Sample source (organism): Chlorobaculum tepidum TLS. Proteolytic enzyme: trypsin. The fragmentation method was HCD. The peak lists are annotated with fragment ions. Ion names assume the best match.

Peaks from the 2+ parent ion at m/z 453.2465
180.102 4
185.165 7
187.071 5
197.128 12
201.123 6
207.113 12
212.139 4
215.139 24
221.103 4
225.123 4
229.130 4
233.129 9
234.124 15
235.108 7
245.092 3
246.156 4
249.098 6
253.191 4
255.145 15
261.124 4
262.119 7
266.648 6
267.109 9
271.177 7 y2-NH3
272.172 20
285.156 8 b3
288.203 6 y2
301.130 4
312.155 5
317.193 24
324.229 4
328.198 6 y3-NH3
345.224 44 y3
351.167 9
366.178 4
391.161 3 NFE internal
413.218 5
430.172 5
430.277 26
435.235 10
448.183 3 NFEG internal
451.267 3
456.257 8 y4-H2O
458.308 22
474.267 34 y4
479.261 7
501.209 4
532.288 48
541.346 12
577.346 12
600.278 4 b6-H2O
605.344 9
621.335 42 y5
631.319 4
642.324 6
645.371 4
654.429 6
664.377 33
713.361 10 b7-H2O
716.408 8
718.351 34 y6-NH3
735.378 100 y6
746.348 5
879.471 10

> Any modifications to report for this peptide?
The answer is no.

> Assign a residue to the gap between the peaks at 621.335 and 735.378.
The gap comes to 114.043. The residue that fits is asparagine (N), residue mass 114.043.

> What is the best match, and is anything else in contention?
1) GINFEGLR - secure
Apparently also in the isolation window: ELSFIAAR/2 at m/z 453.76, with y2 246.156, y3 317.193, y4 430.277, y5 577.346, y6 664.377